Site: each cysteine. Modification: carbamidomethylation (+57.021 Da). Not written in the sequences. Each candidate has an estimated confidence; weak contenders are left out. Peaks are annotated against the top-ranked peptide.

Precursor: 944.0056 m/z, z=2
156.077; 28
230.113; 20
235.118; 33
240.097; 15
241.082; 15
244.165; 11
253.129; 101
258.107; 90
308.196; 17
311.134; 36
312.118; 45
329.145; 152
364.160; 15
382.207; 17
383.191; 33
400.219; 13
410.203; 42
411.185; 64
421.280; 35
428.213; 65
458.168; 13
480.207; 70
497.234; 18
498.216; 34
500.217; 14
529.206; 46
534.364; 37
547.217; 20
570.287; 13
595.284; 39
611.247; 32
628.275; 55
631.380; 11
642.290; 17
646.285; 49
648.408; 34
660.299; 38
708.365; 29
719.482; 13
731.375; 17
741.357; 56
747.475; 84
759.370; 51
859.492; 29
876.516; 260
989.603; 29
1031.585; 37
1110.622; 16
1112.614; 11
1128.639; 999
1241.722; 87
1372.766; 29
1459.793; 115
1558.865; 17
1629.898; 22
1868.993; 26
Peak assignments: y1+ +H at 156.077, y2+ +P at 253.129, y5+ +NVE at 595.284, y6+ +L at 708.365, y9+ +PLL at 1031.585, y10+ +P at 1128.639, y11+ +I at 1241.722, y12+ +M at 1372.766, y13+ +S at 1459.793, y14+ +V at 1558.865, y15+ +A at 1629.898, b2+ +QE at 258.107, b3+ +A at 329.145, b4+ +V at 428.213, b6+ +SM at 646.285, b7+ +I at 759.370, y2-H2O+ at 235.118, y3-H2O+ at 364.160, y10-H2O+ at 1110.622, b2-H2O+ at 240.097, b2-NH3+ at 241.082, b3-H2O+ at 311.134, b3-NH3+ at 312.118, b4-H2O+ at 410.203, b4-NH3+ at 411.185, b5-H2O+ at 497.234, b5-NH3+ at 498.216, b6-H2O+ at 628.275, b7-H2O+ at 741.357, a2+ at 230.113, a4+ at 400.219, a7+ at 731.375, int IPP at 308.196, int IPPL at 421.280, int PPLLL at 534.364, int PPLLLN at 648.408
Possible peptides:
#1 QEAVSMIPPLLLNVEPH | 99%
Molecular formula: C85H139N21O25S | Monoisotopic mass: 1885.9972 Da | Matched intensity: 76% | Bond coverage: 11 of 16 | Source protein: RNA cytosine C(5)-methyltransferase NSUN2 (Nsun2, Q1HFZ0) | Residues: 161-177 | Precursor neutral mass: 1885.997 Da | Termini: one end was not made by the enzyme | Order not fixed by the main ion series: Q1-E2, P9-L11, N13-E15

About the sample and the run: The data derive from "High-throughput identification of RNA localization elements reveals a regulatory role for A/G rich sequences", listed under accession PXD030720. Origin (species): Mus musculus. Sample details: material: RNA pull-down eluate from differentiated neuronal cell lysate; extract: desthiobiotinylated RNA affinity purification. Proteolytic enzyme: trypsin. These spectra were measured on Q Exactive HF. Processing: isotope clusters collapsed and converted to charge 1; other peaks left as measured.